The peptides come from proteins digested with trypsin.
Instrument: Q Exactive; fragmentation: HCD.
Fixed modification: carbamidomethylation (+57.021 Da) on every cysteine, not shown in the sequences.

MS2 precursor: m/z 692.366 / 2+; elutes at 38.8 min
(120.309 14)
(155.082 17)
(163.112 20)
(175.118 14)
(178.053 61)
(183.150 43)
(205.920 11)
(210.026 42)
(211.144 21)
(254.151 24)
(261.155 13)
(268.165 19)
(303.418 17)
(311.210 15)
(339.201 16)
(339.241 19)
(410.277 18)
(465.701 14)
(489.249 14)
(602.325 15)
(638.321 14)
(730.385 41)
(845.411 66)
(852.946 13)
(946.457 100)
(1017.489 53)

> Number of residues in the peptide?
A total of 15 residues.

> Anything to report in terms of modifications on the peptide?
Yes, list deamidation on N7.

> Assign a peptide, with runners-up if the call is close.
{"VGPLATN(deam)GALNNGGK": "99%"}

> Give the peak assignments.
int(GP) 155.082
int(PL-CO) 183.150
int(PL) 211.144
b_3+ 254.151
y_3+ 261.155
int(GPL) 268.165
int(GPLA) 339.201
y_5+ 489.249
y_6+ 602.325
y_8+ 730.385
y_9+ 845.411
y_10+ 946.457
y_11+ 1017.489

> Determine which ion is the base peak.
m/z 946.457 is due to y_10+, that is, the last 10 residues (TNGALNNGGK), charge 1+.

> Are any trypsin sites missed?
No.

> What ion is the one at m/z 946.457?
The annotation at m/z 946.457 is y_10+, which stands for the last 10 residues (TNGALNNGGK), charge 1+.

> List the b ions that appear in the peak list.
b3.